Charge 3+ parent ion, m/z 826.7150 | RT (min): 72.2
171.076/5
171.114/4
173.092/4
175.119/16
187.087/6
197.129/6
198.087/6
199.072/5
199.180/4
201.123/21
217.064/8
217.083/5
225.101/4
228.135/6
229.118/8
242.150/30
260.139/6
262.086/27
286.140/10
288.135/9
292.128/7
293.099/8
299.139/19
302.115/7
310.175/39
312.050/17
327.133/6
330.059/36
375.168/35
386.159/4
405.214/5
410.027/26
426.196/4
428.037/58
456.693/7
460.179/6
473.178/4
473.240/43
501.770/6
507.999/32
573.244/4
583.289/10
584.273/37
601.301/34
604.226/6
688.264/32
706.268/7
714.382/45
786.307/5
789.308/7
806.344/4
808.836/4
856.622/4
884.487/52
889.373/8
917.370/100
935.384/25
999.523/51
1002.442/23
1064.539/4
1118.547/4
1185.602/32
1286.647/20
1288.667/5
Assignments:
y_2 +YK 310.175
y_3 +Y 473.240
y_4 +Q 601.301
y_5 +L 714.382
y_7 +GI 884.487
y_8 +D 999.523
y_9 +W 1185.602
y_10 +T 1286.647
b_2 +M(ox)N 262.086
b_3 +I 375.168
b_6 +DTD 706.268
b_8 +TQ 935.384
y_4-H2O 583.289
y_4-NH3 584.273
b_2-CH4SO 198.087
b_4-CH4SO 426.196
b_4-NH3 473.178
b_5-H2O 573.244
b_6-H2O 688.264
b_7-H2O 789.308
b_8-H2O 917.370
internal GI 171.114
internal AT 173.092
internal DT-H2O 199.072
internal ID-CO 201.123
internal DT 217.083
internal NI 228.135
internal ID 229.118
internal LQ 242.150
internal TW-CO 260.139
internal DGI 286.140
internal TW 288.135
internal QY 292.128
internal YY-CO 299.139
internal WD 302.115
internal YY 327.133
internal LQY 405.214
internal TWDG 460.179
Top hit: M(ox)NIDTDTQWATWDGILQYYK (secure, 99%)
Theoretical neutral mass: 2477.1209 Da
Intensity explained: 71%
Cleavages seen: 12 of 19
Order not shown by the fragments: M1-N2, D4-D6, T7-Q8, W9-A10, G14-I15, Y19-K20

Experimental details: Proteins were subjected to digestion with trypsin.